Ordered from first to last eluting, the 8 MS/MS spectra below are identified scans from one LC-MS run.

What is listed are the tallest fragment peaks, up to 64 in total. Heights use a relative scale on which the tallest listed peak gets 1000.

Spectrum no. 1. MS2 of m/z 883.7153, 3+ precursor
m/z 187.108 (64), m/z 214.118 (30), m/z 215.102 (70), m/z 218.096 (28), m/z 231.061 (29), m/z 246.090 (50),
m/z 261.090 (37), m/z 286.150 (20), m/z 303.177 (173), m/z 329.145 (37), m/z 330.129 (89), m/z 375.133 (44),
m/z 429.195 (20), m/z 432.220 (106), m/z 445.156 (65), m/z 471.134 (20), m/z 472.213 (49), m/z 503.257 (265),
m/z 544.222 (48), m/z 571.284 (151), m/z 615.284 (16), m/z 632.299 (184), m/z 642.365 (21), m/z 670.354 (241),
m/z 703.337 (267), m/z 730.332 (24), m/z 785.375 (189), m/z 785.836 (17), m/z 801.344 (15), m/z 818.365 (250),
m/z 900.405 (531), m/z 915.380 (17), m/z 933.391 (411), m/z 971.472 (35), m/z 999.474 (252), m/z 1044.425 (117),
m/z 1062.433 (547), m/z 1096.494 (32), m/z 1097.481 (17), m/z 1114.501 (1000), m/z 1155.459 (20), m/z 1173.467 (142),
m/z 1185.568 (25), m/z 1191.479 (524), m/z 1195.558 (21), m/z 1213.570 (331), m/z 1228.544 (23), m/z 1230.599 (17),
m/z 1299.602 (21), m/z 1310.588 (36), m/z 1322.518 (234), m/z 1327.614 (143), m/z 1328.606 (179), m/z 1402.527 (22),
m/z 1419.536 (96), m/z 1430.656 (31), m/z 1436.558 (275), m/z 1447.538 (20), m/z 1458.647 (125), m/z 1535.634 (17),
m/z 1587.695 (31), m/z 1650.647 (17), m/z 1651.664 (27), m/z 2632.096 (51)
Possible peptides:
* ARDEVVDDVDVNMEEDDAEAEQR (very high, 99%)
Modifications: none
Elemental formula: C104H165N31O48S
Calculated mass: 2648.1144 Da
Stretches of unproven order: A1-E4, Q22-R23
Fragment assignments:
m/z 187.108 (64) = internal-VD-CO, m/z 214.118 (30) = internal-VN, m/z 215.102 (70) = internal-VD, m/z 218.096 (28) = internal-NM-CO, m/z 231.061 (29) = internal-DD, m/z 246.090 (50) = internal-NM,
m/z 261.090 (37) = internal-ME, m/z 286.150 (20) = unassigned, m/z 303.177 (173) = y2, m/z 329.145 (37) = internal-DVN, m/z 330.129 (89) = internal-VDD, m/z 375.133 (44) = internal-NME,
m/z 429.195 (20) = internal-VVDD, m/z 432.220 (106) = y3, m/z 445.156 (65) = internal-DDVD, m/z 471.134 (20) = unassigned, m/z 472.213 (49) = b4, m/z 503.257 (265) = y4,
m/z 544.222 (48) = unassigned, m/z 571.284 (151) = b5, m/z 615.284 (16) = unassigned, m/z 632.299 (184) = y5, m/z 642.365 (21) = unassigned, m/z 670.354 (241) = b6,
m/z 703.337 (267) = y6, m/z 730.332 (24) = unassigned, m/z 785.375 (189) = b7, m/z 785.836 (17) = b14-NH3²⁺, m/z 801.344 (15) = y7-NH3, m/z 818.365 (250) = y7,
m/z 900.405 (531) = b8, m/z 915.380 (17) = y8-H2O, m/z 933.391 (411) = y8, m/z 971.472 (35) = unassigned, m/z 999.474 (252) = b9, m/z 1044.425 (117) = y9-H2O,
m/z 1062.433 (547) = y9, m/z 1096.494 (32) = b10-H2O, m/z 1097.481 (17) = b10-NH3, m/z 1114.501 (1000) = b10, m/z 1155.459 (20) = unassigned, m/z 1173.467 (142) = y10-H2O,
m/z 1185.568 (25) = a11, m/z 1191.479 (524) = y10, m/z 1195.558 (21) = b11-H2O, m/z 1213.570 (331) = b11, m/z 1228.544 (23) = unassigned, m/z 1230.599 (17) = unassigned,
m/z 1299.602 (21) = unassigned, m/z 1310.588 (36) = b12-NH3, m/z 1322.518 (234) = y11, m/z 1327.614 (143) = b12, m/z 1328.606 (179) = b12 isotope, m/z 1402.527 (22) = unassigned,
m/z 1419.536 (96) = y12-NH3, m/z 1430.656 (31) = a13, m/z 1436.558 (275) = y12, m/z 1447.538 (20) = unassigned, m/z 1458.647 (125) = b13, m/z 1535.634 (17) = y13,
m/z 1587.695 (31) = b14, m/z 1650.647 (17) = y14, m/z 1651.664 (27) = y14 isotope, m/z 2632.096 (51) = unassigned

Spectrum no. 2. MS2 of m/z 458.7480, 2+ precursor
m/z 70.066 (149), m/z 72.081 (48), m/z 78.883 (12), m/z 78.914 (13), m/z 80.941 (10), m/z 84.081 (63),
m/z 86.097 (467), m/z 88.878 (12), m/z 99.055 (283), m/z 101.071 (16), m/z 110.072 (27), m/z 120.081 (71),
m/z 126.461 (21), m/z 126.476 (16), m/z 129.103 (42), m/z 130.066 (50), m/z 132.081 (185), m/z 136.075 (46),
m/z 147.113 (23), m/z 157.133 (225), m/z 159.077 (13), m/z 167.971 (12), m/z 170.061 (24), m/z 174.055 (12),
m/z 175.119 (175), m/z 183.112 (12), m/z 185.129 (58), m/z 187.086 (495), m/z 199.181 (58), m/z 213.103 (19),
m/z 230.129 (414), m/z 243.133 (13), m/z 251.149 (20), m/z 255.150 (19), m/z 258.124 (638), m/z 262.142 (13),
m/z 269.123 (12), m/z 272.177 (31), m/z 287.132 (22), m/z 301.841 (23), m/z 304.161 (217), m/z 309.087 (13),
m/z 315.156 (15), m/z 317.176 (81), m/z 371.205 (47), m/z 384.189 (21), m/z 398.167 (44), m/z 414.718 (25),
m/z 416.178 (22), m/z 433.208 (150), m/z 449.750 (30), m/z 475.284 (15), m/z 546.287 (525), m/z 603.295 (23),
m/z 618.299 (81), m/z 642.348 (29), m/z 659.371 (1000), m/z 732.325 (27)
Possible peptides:
* AWLLEER (very high, 99%)
Modifications: none
Elemental formula: C42H65N11O12
Calculated mass: 915.4814 Da
Stretches of unproven order: A1-W2
Fragment assignments:
m/z 70.066 (149) = unassigned, m/z 72.081 (48) = unassigned, m/z 78.883 (12) = unassigned, m/z 78.914 (13) = unassigned, m/z 80.941 (10) = unassigned, m/z 84.081 (63) = unassigned,
m/z 86.097 (467) = immonium L/I, m/z 88.878 (12) = unassigned, m/z 99.055 (283) = unassigned, m/z 101.071 (16) = unassigned, m/z 110.072 (27) = unassigned, m/z 120.081 (71) = unassigned,
m/z 126.461 (21) = unassigned, m/z 126.476 (16) = unassigned, m/z 129.103 (42) = unassigned, m/z 130.066 (50) = unassigned, m/z 132.081 (185) = unassigned, m/z 136.075 (46) = unassigned,
m/z 147.113 (23) = unassigned, m/z 157.133 (225) = unassigned, m/z 159.077 (13) = unassigned, m/z 167.971 (12) = unassigned, m/z 170.061 (24) = unassigned, m/z 174.055 (12) = unassigned,
m/z 175.119 (175) = y1, m/z 183.112 (12) = unassigned, m/z 185.129 (58) = unassigned, m/z 187.086 (495) = unassigned, m/z 199.181 (58) = unassigned, m/z 213.103 (19) = unassigned,
m/z 230.129 (414) = a2, m/z 243.133 (13) = internal-LE, m/z 251.149 (20) = unassigned, m/z 255.150 (19) = unassigned, m/z 258.124 (638) = b2, m/z 262.142 (13) = unassigned,
m/z 269.123 (12) = unassigned, m/z 272.177 (31) = unassigned, m/z 287.132 (22) = y2-NH3, m/z 301.841 (23) = unassigned, m/z 304.161 (217) = y2, m/z 309.087 (13) = unassigned,
m/z 315.156 (15) = unassigned, m/z 317.176 (81) = unassigned, m/z 371.205 (47) = b3, m/z 384.189 (21) = unassigned, m/z 398.167 (44) = unassigned, m/z 414.718 (25) = y6-NH3²⁺,
m/z 416.178 (22) = y3-NH3, m/z 433.208 (150) = y3, m/z 449.750 (30) = unassigned, m/z 475.284 (15) = unassigned, m/z 546.287 (525) = y4, m/z 603.295 (23) = unassigned,
m/z 618.299 (81) = unassigned, m/z 642.348 (29) = y5-NH3, m/z 659.371 (1000) = y5, m/z 732.325 (27) = unassigned

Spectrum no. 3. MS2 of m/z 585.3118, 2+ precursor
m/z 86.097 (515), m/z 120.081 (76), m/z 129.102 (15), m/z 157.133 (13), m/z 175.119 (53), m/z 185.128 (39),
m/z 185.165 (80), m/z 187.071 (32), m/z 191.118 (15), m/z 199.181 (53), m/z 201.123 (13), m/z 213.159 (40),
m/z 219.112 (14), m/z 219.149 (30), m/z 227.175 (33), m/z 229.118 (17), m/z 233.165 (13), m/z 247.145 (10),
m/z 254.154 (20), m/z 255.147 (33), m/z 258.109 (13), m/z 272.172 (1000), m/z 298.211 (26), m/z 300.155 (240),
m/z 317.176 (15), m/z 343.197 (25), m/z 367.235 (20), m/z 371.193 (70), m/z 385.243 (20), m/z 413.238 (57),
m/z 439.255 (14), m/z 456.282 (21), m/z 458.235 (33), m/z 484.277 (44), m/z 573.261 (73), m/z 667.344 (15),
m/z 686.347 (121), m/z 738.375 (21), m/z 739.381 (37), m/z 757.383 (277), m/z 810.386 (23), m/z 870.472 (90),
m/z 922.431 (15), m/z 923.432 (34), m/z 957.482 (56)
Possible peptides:
* ADIIALDADPR (very high, 99%)
Modifications: none
Elemental formula: C50H84N14O18
Calculated mass: 1168.6088 Da
Stretches of unproven order: A1-D2, A8-D9
Fragment assignments:
m/z 86.097 (515) = immonium L/I, m/z 120.081 (76) = unassigned, m/z 129.102 (15) = unassigned, m/z 157.133 (13) = internal-IA-CO, m/z 175.119 (53) = y1, m/z 185.128 (39) = internal-IA,
m/z 185.165 (80) = unassigned, m/z 187.071 (32) = b2, m/z 191.118 (15) = unassigned, m/z 199.181 (53) = internal-II-CO, m/z 201.123 (13) = internal-DI-CO, m/z 213.159 (40) = unassigned,
m/z 219.112 (14) = unassigned, m/z 219.149 (30) = unassigned, m/z 227.175 (33) = internal-II, m/z 229.118 (17) = internal-DI, m/z 233.165 (13) = unassigned, m/z 247.145 (10) = unassigned,
m/z 254.154 (20) = unassigned, m/z 255.147 (33) = y2-NH3, m/z 258.109 (13) = unassigned, m/z 272.172 (1000) = y2, m/z 298.211 (26) = internal-IIA, m/z 300.155 (240) = b3,
m/z 317.176 (15) = unassigned, m/z 343.197 (25) = unassigned, m/z 367.235 (20) = unassigned, m/z 371.193 (70) = internal-ALDA, m/z 385.243 (20) = a4, m/z 413.238 (57) = b4,
m/z 439.255 (14) = unassigned, m/z 456.282 (21) = a5, m/z 458.235 (33) = y4, m/z 484.277 (44) = b5, m/z 573.261 (73) = y5, m/z 667.344 (15) = unassigned,
m/z 686.347 (121) = y6, m/z 738.375 (21) = unassigned, m/z 739.381 (37) = unassigned, m/z 757.383 (277) = y7, m/z 810.386 (23) = unassigned, m/z 870.472 (90) = y8,
m/z 922.431 (15) = unassigned, m/z 923.432 (34) = unassigned, m/z 957.482 (56) = unassigned

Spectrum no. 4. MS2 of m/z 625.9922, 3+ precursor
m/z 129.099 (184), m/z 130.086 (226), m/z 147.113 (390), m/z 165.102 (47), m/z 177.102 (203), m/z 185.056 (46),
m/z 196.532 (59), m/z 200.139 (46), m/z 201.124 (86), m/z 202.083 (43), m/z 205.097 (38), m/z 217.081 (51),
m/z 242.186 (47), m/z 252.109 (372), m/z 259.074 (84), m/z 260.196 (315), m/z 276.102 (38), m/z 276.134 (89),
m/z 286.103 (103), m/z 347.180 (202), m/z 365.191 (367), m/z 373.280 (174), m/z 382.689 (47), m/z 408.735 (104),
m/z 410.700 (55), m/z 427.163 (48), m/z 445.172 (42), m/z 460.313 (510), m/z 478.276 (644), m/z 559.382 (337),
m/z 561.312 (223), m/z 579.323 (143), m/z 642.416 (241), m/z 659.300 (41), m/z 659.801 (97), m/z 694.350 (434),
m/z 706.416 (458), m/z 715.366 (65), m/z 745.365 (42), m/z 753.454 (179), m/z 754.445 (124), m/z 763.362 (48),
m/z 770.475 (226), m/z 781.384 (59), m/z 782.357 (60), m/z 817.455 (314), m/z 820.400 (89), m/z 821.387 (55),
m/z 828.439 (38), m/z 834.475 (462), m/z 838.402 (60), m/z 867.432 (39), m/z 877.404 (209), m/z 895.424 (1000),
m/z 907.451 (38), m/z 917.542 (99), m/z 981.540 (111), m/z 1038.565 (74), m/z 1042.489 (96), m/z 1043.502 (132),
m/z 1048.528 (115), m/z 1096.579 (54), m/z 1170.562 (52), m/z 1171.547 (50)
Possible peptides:
* HNLLTDSGGFQM(+15.99)VSLLK (very high, 99%)
Modifications: oxidation on M12
Elemental formula: C82H134N22O26S
Calculated mass: 1874.9560 Da
Stretches of unproven order: H1-N2
Fragment assignments:
m/z 129.099 (184) = unassigned, m/z 130.086 (226) = y1-NH3, m/z 147.113 (390) = y1, m/z 165.102 (47) = unassigned, m/z 177.102 (203) = internal-GF-CO, m/z 185.056 (46) = unassigned,
m/z 196.532 (59) = unassigned, m/z 200.139 (46) = unassigned, m/z 201.124 (86) = internal-SL, m/z 202.083 (43) = internal-SGG, m/z 205.097 (38) = internal-GF, m/z 217.081 (51) = internal-TD,
m/z 242.186 (47) = y2-H2O, m/z 252.109 (372) = b2, m/z 259.074 (84) = unassigned, m/z 260.196 (315) = y2, m/z 276.102 (38) = internal-QM(+15.99), m/z 276.134 (89) = internal-FQ,
m/z 286.103 (103) = unassigned, m/z 347.180 (202) = b3-H2O, m/z 365.191 (367) = b3, m/z 373.280 (174) = y3, m/z 382.689 (47) = unassigned, m/z 408.735 (104) = y7-H2O²⁺,
m/z 410.700 (55) = b8-H2O²⁺, m/z 427.163 (48) = unassigned, m/z 445.172 (42) = unassigned, m/z 460.313 (510) = y4, m/z 478.276 (644) = b4, m/z 559.382 (337) = y5,
m/z 561.312 (223) = b5-H2O, m/z 579.323 (143) = b5, m/z 642.416 (241) = y6-CH4SO, m/z 659.300 (41) = b12²⁺, m/z 659.801 (97) = unassigned, m/z 694.350 (434) = b6,
m/z 706.416 (458) = y6, m/z 715.366 (65) = unassigned, m/z 745.365 (42) = unassigned, m/z 753.454 (179) = unassigned, m/z 754.445 (124) = unassigned, m/z 763.362 (48) = unassigned,
m/z 770.475 (226) = y7-CH4SO, m/z 781.384 (59) = b7, m/z 782.357 (60) = unassigned, m/z 817.455 (314) = y7-NH3, m/z 820.400 (89) = b8-H2O, m/z 821.387 (55) = b8-NH3,
m/z 828.439 (38) = unassigned, m/z 834.475 (462) = y7, m/z 838.402 (60) = b8, m/z 867.432 (39) = a9, m/z 877.404 (209) = b9-H2O, m/z 895.424 (1000) = b9,
m/z 907.451 (38) = unassigned, m/z 917.542 (99) = y8-CH4SO, m/z 981.540 (111) = y8, m/z 1038.565 (74) = y9, m/z 1042.489 (96) = b10, m/z 1043.502 (132) = unassigned,
m/z 1048.528 (115) = unassigned, m/z 1096.579 (54) = unassigned, m/z 1170.562 (52) = b11, m/z 1171.547 (50) = unassigned

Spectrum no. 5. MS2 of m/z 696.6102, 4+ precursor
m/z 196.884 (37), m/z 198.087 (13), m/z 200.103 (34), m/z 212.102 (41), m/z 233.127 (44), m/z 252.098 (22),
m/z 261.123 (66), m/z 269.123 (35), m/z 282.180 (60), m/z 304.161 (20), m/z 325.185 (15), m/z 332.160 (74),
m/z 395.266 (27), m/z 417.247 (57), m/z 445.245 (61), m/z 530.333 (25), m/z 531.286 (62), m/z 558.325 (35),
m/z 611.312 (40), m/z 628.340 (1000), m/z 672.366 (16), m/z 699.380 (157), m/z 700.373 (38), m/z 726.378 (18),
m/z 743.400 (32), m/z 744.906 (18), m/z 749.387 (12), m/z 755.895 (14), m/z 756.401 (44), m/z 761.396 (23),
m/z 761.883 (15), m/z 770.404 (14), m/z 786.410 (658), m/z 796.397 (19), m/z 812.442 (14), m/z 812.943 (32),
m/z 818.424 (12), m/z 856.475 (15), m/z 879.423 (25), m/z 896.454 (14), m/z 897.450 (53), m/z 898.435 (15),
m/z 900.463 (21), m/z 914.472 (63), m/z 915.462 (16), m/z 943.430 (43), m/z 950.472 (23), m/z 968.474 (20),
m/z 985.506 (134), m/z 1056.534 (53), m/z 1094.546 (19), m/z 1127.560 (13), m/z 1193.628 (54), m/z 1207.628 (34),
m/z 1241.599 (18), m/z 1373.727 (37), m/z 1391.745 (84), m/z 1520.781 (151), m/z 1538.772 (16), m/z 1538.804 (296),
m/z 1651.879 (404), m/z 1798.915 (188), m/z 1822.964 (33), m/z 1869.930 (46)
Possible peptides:
* YPALLNALAEHPTFLM(+15.99)AQSAPNIER (very high, 99%)
Modifications: oxidation on M16
Elemental formula: C125H195N33O37S
Calculated mass: 2782.4112 Da
Stretches of unproven order: Y1-P2, L8-H11, P12-T13, E24-R25
Fragment assignments:
m/z 196.884 (37) = unassigned, m/z 198.087 (13) = unassigned, m/z 200.103 (34) = internal-AQ, m/z 212.102 (41) = internal-PN, m/z 233.127 (44) = a2, m/z 252.098 (22) = unassigned,
m/z 261.123 (66) = b2, m/z 269.123 (35) = unassigned, m/z 282.180 (60) = internal-PAL, m/z 304.161 (20) = y2, m/z 325.185 (15) = internal-PNI, m/z 332.160 (74) = b3,
m/z 395.266 (27) = internal-PALL, m/z 417.247 (57) = y3, m/z 445.245 (61) = b4, m/z 530.333 (25) = a5, m/z 531.286 (62) = y4, m/z 558.325 (35) = b5,
m/z 611.312 (40) = y5-NH3, m/z 628.340 (1000) = y5, m/z 672.366 (16) = b6, m/z 699.380 (157) = y6, m/z 700.373 (38) = unassigned, m/z 726.378 (18) = b7-NH3,
m/z 743.400 (32) = b7, m/z 744.906 (18) = unassigned, m/z 749.387 (12) = unassigned, m/z 755.895 (14) = unassigned, m/z 756.401 (44) = unassigned, m/z 761.396 (23) = b14-NH3²⁺,
m/z 761.883 (15) = unassigned, m/z 770.404 (14) = unassigned, m/z 786.410 (658) = y7, m/z 796.397 (19) = unassigned, m/z 812.442 (14) = unassigned, m/z 812.943 (32) = unassigned,
m/z 818.424 (12) = unassigned, m/z 856.475 (15) = unassigned, m/z 879.423 (25) = unassigned, m/z 896.454 (14) = y8-H2O, m/z 897.450 (53) = y8-NH3, m/z 898.435 (15) = unassigned,
m/z 900.463 (21) = unassigned, m/z 914.472 (63) = y8, m/z 915.462 (16) = unassigned, m/z 943.430 (43) = unassigned, m/z 950.472 (23) = unassigned, m/z 968.474 (20) = y9-NH3,
m/z 985.506 (134) = y9, m/z 1056.534 (53) = y19²⁺, m/z 1094.546 (19) = unassigned, m/z 1127.560 (13) = unassigned, m/z 1193.628 (54) = b11, m/z 1207.628 (34) = unassigned,
m/z 1241.599 (18) = unassigned, m/z 1373.727 (37) = b13-H2O, m/z 1391.745 (84) = b13, m/z 1520.781 (151) = b14-H2O, m/z 1538.772 (16) = unassigned, m/z 1538.804 (296) = b14,
m/z 1651.879 (404) = b15, m/z 1798.915 (188) = b16, m/z 1822.964 (33) = unassigned, m/z 1869.930 (46) = b17

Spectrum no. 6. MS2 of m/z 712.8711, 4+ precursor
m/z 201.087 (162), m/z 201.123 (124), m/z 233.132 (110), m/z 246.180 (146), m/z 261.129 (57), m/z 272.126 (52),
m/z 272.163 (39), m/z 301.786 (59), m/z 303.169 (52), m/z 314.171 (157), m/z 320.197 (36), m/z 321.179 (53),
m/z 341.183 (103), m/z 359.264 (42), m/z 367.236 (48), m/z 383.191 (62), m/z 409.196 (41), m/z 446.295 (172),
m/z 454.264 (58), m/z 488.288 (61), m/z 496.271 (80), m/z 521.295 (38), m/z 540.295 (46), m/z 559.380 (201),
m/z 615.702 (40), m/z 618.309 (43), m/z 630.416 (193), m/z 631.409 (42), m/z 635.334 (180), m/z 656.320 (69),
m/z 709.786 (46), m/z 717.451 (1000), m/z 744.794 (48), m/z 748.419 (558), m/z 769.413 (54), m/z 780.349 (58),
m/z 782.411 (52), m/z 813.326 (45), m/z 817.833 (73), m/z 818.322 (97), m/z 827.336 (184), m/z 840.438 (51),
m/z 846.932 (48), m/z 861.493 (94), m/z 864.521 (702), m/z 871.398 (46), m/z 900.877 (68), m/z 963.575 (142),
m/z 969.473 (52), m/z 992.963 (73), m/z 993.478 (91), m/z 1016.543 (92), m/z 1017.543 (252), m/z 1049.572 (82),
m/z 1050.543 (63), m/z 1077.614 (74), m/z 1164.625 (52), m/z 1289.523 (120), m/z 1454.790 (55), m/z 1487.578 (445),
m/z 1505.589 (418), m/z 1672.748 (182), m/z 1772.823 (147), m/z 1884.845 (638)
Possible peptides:
* LAEASIEDWKNHYDVNVFSALSIVK (very high, 99%)
Modifications: none
Elemental formula: C130H198N32O40
Calculated mass: 2847.4443 Da
Stretches of unproven order: L1-E3, A4-H12, Y13-D14, V24-K25
Fragment assignments:
m/z 201.087 (162) = unassigned, m/z 201.123 (124) = unassigned, m/z 233.132 (110) = unassigned, m/z 246.180 (146) = y2, m/z 261.129 (57) = unassigned, m/z 272.126 (52) = internal-AEA,
m/z 272.163 (39) = unassigned, m/z 301.786 (59) = unassigned, m/z 303.169 (52) = unassigned, m/z 314.171 (157) = b3, m/z 320.197 (36) = unassigned, m/z 321.179 (53) = unassigned,
m/z 341.183 (103) = unassigned, m/z 359.264 (42) = y3, m/z 367.236 (48) = unassigned, m/z 383.191 (62) = unassigned, m/z 409.196 (41) = unassigned, m/z 446.295 (172) = y4,
m/z 454.264 (58) = unassigned, m/z 488.288 (61) = unassigned, m/z 496.271 (80) = unassigned, m/z 521.295 (38) = unassigned, m/z 540.295 (46) = unassigned, m/z 559.380 (201) = y5,
m/z 615.702 (40) = unassigned, m/z 618.309 (43) = unassigned, m/z 630.416 (193) = y6, m/z 631.409 (42) = unassigned, m/z 635.334 (180) = unassigned, m/z 656.320 (69) = unassigned,
m/z 709.786 (46) = unassigned, m/z 717.451 (1000) = y7, m/z 744.794 (48) = unassigned, m/z 748.419 (558) = unassigned, m/z 769.413 (54) = unassigned, m/z 780.349 (58) = unassigned,
m/z 782.411 (52) = unassigned, m/z 813.326 (45) = unassigned, m/z 817.833 (73) = unassigned, m/z 818.322 (97) = unassigned, m/z 827.336 (184) = unassigned, m/z 840.438 (51) = unassigned,
m/z 846.932 (48) = unassigned, m/z 861.493 (94) = unassigned, m/z 864.521 (702) = y8, m/z 871.398 (46) = unassigned, m/z 900.877 (68) = unassigned, m/z 963.575 (142) = y9,
m/z 969.473 (52) = unassigned, m/z 992.963 (73) = b17²⁺, m/z 993.478 (91) = unassigned, m/z 1016.543 (92) = unassigned, m/z 1017.543 (252) = unassigned, m/z 1049.572 (82) = unassigned,
m/z 1050.543 (63) = unassigned, m/z 1077.614 (74) = y10, m/z 1164.625 (52) = unassigned, m/z 1289.523 (120) = unassigned, m/z 1454.790 (55) = y13, m/z 1487.578 (445) = unassigned,
m/z 1505.589 (418) = unassigned, m/z 1672.748 (182) = b14, m/z 1772.823 (147) = unassigned, m/z 1884.845 (638) = unassigned

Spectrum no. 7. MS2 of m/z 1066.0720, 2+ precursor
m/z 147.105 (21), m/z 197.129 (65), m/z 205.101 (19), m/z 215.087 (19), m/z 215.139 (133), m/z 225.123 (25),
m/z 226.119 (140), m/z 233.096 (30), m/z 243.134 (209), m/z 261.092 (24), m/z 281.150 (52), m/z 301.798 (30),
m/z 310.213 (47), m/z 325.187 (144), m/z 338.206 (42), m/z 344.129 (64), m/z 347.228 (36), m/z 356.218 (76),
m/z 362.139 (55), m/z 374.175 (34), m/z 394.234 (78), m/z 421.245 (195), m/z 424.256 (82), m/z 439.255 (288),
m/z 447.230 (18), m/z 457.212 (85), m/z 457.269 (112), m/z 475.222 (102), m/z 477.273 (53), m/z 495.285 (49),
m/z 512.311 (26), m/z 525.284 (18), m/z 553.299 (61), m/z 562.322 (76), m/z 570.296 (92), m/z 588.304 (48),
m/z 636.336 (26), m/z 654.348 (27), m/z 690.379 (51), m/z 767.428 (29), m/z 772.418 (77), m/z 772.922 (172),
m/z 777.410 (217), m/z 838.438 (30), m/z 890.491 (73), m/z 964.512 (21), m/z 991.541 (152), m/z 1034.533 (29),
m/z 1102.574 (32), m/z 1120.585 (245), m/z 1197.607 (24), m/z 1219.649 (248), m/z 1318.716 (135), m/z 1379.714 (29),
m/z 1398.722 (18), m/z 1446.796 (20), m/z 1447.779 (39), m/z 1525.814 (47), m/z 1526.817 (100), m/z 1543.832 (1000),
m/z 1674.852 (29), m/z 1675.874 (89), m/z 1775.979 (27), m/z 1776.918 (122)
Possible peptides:
* ELITMPQVVETLSQSQSIK (very high, 99%)
Modifications: none
Elemental formula: C92H159N23O32S
Calculated mass: 2130.1242 Da
Stretches of unproven order: E1-L2, S15-Q16, S17-K19
Fragment assignments:
m/z 147.105 (21) = unassigned, m/z 197.129 (65) = unassigned, m/z 205.101 (19) = internal-TM-CO, m/z 215.087 (19) = internal-TM-H2O, m/z 215.139 (133) = a2, m/z 225.123 (25) = b2-H2O,
m/z 226.119 (140) = internal-PQ, m/z 233.096 (30) = internal-TM, m/z 243.134 (209) = b2, m/z 261.092 (24) = unassigned, m/z 281.150 (52) = unassigned, m/z 301.798 (30) = unassigned,
m/z 310.213 (47) = unassigned, m/z 325.187 (144) = internal-PQV, m/z 338.206 (42) = b3-H2O, m/z 344.129 (64) = unassigned, m/z 347.228 (36) = y3, m/z 356.218 (76) = b3,
m/z 362.139 (55) = unassigned, m/z 374.175 (34) = unassigned, m/z 394.234 (78) = unassigned, m/z 421.245 (195) = unassigned, m/z 424.256 (82) = internal-PQVV, m/z 439.255 (288) = b4-H2O,
m/z 447.230 (18) = unassigned, m/z 457.212 (85) = unassigned, m/z 457.269 (112) = b4, m/z 475.222 (102) = unassigned, m/z 477.273 (53) = unassigned, m/z 495.285 (49) = unassigned,
m/z 512.311 (26) = unassigned, m/z 525.284 (18) = unassigned, m/z 553.299 (61) = internal-PQVVE, m/z 562.322 (76) = y5, m/z 570.296 (92) = b5-H2O, m/z 588.304 (48) = b5,
m/z 636.336 (26) = unassigned, m/z 654.348 (27) = internal-PQVVET, m/z 690.379 (51) = y6, m/z 767.428 (29) = unassigned, m/z 772.418 (77) = y14²⁺, m/z 772.922 (172) = unassigned,
m/z 777.410 (217) = y7, m/z 838.438 (30) = unassigned, m/z 890.491 (73) = y8, m/z 964.512 (21) = unassigned, m/z 991.541 (152) = y9, m/z 1034.533 (29) = unassigned,
m/z 1102.574 (32) = y10-H2O, m/z 1120.585 (245) = y10, m/z 1197.607 (24) = unassigned, m/z 1219.649 (248) = y11, m/z 1318.716 (135) = y12, m/z 1379.714 (29) = unassigned,
m/z 1398.722 (18) = unassigned, m/z 1446.796 (20) = y13, m/z 1447.779 (39) = unassigned, m/z 1525.814 (47) = y14-H2O, m/z 1526.817 (100) = y14-NH3, m/z 1543.832 (1000) = y14,
m/z 1674.852 (29) = y15, m/z 1675.874 (89) = unassigned, m/z 1775.979 (27) = unassigned, m/z 1776.918 (122) = unassigned

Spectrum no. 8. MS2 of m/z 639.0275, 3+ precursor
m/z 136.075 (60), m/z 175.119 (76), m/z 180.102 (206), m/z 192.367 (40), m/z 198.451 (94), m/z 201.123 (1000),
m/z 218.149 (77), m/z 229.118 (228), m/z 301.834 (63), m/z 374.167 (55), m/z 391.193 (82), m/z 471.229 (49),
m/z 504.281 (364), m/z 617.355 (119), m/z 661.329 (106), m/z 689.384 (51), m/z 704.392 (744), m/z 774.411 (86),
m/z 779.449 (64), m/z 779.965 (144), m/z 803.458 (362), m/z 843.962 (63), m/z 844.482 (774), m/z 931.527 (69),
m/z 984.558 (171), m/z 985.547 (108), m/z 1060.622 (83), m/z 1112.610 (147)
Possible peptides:
* DIEFRLPLQVSILSER (very high, 99%)
Modifications: none
Elemental formula: C86H143N23O26
Calculated mass: 1914.0575 Da
Stretches of unproven order: D1-I2, F4-R5, P7-L8, S14-E15
Fragment assignments:
m/z 136.075 (60) = unassigned, m/z 175.119 (76) = y1, m/z 180.102 (206) = unassigned, m/z 192.367 (40) = unassigned, m/z 198.451 (94) = unassigned, m/z 201.123 (1000) = a2,
m/z 218.149 (77) = unassigned, m/z 229.118 (228) = b2, m/z 301.834 (63) = unassigned, m/z 374.167 (55) = y3-NH3, m/z 391.193 (82) = y3, m/z 471.229 (49) = unassigned,
m/z 504.281 (364) = y4, m/z 617.355 (119) = y5, m/z 661.329 (106) = b5, m/z 689.384 (51) = unassigned, m/z 704.392 (744) = y6, m/z 774.411 (86) = b6,
m/z 779.449 (64) = y13²⁺, m/z 779.965 (144) = unassigned, m/z 803.458 (362) = y7, m/z 843.962 (63) = unassigned, m/z 844.482 (774) = unassigned, m/z 931.527 (69) = y8,
m/z 984.558 (171) = b8, m/z 985.547 (108) = unassigned, m/z 1060.622 (83) = unassigned, m/z 1112.610 (147) = b9

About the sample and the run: Species sampled: Sordaria macrospora. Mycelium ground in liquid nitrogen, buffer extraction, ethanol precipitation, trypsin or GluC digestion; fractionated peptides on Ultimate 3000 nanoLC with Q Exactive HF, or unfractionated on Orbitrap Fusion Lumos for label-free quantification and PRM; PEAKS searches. The sample: strain: R19027 (wild type); genotype: wild type; genome: PRJNA391581; material: mycelium; time: 7 days; medium: BMM liquid medium; method: trypsin digestion, pH 8. Cleaved with trypsin.